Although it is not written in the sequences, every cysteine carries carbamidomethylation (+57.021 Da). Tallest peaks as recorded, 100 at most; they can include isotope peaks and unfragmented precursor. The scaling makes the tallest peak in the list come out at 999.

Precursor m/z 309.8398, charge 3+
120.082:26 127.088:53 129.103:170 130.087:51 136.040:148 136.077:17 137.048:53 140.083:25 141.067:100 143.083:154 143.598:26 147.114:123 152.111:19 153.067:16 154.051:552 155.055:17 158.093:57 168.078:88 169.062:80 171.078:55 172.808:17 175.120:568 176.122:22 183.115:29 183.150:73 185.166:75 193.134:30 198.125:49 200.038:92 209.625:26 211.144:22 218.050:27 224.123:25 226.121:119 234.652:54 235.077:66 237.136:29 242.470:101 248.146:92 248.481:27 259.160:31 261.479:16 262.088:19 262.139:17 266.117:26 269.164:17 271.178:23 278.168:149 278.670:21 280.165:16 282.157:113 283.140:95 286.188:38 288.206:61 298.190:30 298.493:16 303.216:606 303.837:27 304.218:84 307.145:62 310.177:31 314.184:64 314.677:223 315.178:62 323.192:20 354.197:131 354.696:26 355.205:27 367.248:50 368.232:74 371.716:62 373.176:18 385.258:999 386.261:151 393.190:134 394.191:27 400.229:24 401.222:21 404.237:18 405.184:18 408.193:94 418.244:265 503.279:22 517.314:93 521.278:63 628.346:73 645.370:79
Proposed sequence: QGPQVDKR, 0.99
Molecular formula: C38H66N14O13
Monoisotopic mass: 926.4934 Da
Precursor mass error: +4.5 ppm
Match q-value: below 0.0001
Order not fixed by the main ion series: none
Fragment annotation: 143.598 (y2-NH3²⁺) | 152.111 (y2²⁺) | 158.093 (a2) | 168.078 (b2-H2O) | 169.062 (b2-NH3) | 175.120 (y1) | 176.122 (y1 13C) | 209.625 (y3²⁺) | 248.146 (y6³⁺) | 248.481 (y6³⁺ 13C) | 259.160 (y4²⁺) | 266.117 (b3-NH3) | 283.140 (b3) | 286.188 (y2-NH3) | 303.216 (y2) | 303.837 (precursor-H2O³⁺) | 304.218 (y2 13C) | 314.184 (y5-H2O²⁺) | 314.677 (y5-NH3²⁺) | 315.178 (y5-NH3²⁺ 13C) | 323.192 (y5²⁺) | 371.716 (y6²⁺) | 393.190 (b4-H2O) | 394.191 (b4-H2O 13C) | 400.229 (y7²⁺) | 401.222 (y3-NH3) | 418.244 (y3) | 517.314 (y4) | 628.346 (y5-NH3) | 645.370 (y5)

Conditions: The sample analysed here came from Arabidopsis thaliana. Sample details: strain: Col-0; genotype: wild type; material: seedlings (cotyledons); treatment: lincomycin; time: 6 days after sowing; extract: soluble protein fraction. Digestion protease: trypsin. MS/MS acquired on Q Exactive.